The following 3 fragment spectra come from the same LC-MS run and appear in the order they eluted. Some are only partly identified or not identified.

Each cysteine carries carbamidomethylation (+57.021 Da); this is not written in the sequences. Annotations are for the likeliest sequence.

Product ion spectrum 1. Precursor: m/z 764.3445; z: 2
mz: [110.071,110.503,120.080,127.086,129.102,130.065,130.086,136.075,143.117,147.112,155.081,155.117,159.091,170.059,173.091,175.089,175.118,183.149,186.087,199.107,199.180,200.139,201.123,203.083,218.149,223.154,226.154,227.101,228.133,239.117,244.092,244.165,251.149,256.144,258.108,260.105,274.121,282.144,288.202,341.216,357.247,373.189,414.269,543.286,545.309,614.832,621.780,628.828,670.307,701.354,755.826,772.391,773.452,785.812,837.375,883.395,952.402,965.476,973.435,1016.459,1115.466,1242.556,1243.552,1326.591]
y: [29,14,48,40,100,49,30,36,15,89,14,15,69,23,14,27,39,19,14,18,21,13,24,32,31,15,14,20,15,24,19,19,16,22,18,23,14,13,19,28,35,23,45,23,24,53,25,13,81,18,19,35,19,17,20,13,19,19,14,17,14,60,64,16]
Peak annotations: 147.112 -> y1 +K, 218.149 -> y2 +A, 203.083 -> b2 +AM, 274.121 -> b3 +A, 129.102 -> y1-H2O, 130.086 -> y1-NH3, 200.139 -> y2-H2O, 201.123 -> y2-NH3, 175.089 -> a2, 755.826 -> p-NH3^2, 120.080 -> imm F, 159.091 -> imm W
Proposed peptide: AMAEDKSDEWFAK
Confidence: highly likely, 90%
Not ruled out: -
Another precursor seems to contribute: WPPEEDASAPEAAR (2+), giving 175.118 -> y1, 543.286 -> y5, 701.354 -> y7, 772.391 -> y8, 1016.459 -> y10, 1242.556 -> y12

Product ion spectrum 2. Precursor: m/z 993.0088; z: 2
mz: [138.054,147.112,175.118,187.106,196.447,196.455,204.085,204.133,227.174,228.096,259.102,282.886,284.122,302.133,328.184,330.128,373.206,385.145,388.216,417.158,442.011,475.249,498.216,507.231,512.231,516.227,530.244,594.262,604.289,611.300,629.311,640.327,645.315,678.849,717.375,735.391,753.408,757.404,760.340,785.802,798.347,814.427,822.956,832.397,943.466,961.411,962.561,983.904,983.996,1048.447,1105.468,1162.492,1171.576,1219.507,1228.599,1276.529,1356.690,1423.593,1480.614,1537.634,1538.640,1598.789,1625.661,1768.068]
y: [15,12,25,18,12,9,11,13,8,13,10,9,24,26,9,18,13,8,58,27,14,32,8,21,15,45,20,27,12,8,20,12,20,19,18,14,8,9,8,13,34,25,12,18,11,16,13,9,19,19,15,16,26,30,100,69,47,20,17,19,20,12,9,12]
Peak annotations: 147.112 -> y1 +K, 204.133 -> y2 +G, 388.216 -> y4 +PS, 475.249 -> y5 +S, 604.289 -> y6 +E, 717.375 -> y7 +I, 832.397 -> y8 +D, 1171.576 -> y11 +PEI, 1228.599 -> y12 +G, 1356.690 -> y13 +K, 678.849 -> y13^2, 735.391 -> y14^2 +I, 943.466 -> y18^2, 187.106 -> b2 +VS, 302.133 -> b3 +D, 516.227 -> b5 +VD, 629.311 -> b6 +I, 757.404 -> b7 +K, 814.427 -> b8 +G, 284.122 -> b3-H2O, 498.216 -> b5-H2O, 611.300 -> b6-H2O, 983.996 -> p-H2O^2, 328.184 -> internal-VDI, 330.128 -> internal-DVD, 417.158 -> internal-SDVD
Proposed peptide: VSDVDIKGPEIDIESPSGK
Confidence: almost certain, 99%
Not ruled out: -

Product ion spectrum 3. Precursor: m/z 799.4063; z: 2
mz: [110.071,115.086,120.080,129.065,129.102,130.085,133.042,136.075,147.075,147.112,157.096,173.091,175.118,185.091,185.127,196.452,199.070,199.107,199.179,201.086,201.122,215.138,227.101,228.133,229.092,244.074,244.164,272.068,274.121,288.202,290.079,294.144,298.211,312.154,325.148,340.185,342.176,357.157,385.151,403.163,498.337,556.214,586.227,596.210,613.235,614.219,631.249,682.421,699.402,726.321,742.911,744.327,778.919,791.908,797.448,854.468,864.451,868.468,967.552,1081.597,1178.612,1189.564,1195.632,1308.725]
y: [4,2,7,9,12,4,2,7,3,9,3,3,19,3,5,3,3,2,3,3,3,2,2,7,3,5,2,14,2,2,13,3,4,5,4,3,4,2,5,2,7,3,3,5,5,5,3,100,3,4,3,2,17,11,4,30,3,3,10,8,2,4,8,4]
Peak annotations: 175.118 -> y1 +R, 129.065 -> b2 +GA, 357.157 -> b6
Proposed peptide: GAGGGGRGAGGVGRGAGGGGR
Confidence: less likely, 20%
Not ruled out: QVCEQLIQSHLSR (less likely, 10%); anything else (more likely than not, 70%)
More than one peptide fits the precursor and some of the fragments.

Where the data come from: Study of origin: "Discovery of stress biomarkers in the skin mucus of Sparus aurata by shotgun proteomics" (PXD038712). The origin of the sample is Sparus aurata. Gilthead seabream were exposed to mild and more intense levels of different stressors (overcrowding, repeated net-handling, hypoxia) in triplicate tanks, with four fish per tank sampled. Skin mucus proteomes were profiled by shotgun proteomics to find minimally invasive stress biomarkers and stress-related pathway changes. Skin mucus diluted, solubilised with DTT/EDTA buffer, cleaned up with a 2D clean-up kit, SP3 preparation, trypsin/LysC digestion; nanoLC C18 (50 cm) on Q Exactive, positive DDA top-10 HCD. Sample details: material: skin mucus; treatment: hypoxia. Proteins were cut into peptides with trypsin. Run on Q Exactive.